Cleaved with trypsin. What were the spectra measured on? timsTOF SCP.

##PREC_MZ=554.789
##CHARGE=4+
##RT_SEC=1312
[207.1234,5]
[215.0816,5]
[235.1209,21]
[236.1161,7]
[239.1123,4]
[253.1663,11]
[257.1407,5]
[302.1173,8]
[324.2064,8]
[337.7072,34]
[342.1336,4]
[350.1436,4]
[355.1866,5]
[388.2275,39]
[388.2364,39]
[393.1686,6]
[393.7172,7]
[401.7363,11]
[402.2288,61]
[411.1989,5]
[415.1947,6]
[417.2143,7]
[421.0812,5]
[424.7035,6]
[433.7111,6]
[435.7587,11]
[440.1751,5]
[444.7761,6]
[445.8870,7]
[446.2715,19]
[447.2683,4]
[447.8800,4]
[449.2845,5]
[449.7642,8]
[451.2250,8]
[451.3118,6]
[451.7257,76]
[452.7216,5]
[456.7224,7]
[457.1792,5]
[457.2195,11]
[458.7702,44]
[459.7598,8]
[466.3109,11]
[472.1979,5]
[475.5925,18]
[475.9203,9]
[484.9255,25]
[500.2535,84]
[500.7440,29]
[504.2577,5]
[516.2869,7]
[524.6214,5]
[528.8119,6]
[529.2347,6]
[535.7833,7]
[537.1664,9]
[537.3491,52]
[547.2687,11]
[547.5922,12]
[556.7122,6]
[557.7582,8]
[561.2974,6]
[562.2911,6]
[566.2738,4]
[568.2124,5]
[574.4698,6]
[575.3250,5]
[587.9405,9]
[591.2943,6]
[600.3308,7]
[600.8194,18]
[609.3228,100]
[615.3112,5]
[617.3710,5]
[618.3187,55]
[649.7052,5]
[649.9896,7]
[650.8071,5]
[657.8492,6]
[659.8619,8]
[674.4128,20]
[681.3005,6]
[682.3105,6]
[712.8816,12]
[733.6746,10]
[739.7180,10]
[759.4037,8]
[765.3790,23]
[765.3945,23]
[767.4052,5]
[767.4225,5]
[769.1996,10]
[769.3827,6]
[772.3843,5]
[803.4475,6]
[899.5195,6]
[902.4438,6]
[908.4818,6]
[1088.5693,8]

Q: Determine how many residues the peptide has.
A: Number of residues: 19.

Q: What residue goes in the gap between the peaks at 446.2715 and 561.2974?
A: The peaks are 115.0259 apart, matching aspartate (D) with residue mass 115.0269.

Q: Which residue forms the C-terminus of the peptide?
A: R (arginine).

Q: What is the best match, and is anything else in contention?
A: IRPVAHQ[Deamidated]IWDPHFGDALSR
P(correct): 99%

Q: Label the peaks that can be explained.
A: y4 (446.2715) | y5 (561.2974) | y6 (618.3187) | y8 (902.4438) | y8^2+ (451.7257) | y9^2+ (500.2535) | y11^2+ (650.8071) | b4 (466.3109) | b5 (537.3491) | b6 (674.4128) | b6^2+ (337.7072) | b7 (803.4475) | b7^2+ (402.2288) | b8^2+ (458.7702) | b10^2+ (609.3228) | b11^2+ (657.8492) | b2-NH3 (253.1663) | b4-NH3 (449.2845) | b7-NH3^2+ (393.7172) | b8-H2O^2+ (449.7642) | internal DPH (350.1436) | internal IWD (415.1947) | internal AHQ[Deamidated]I (451.2250) | internal HFGD (457.1792) | internal HQ[Deamidated]IW (566.2738)

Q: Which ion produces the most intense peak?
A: m/z 609.3228 is due to b10^2+, that is, the first 10 residues (IRPVAHQIWD), charge 2+.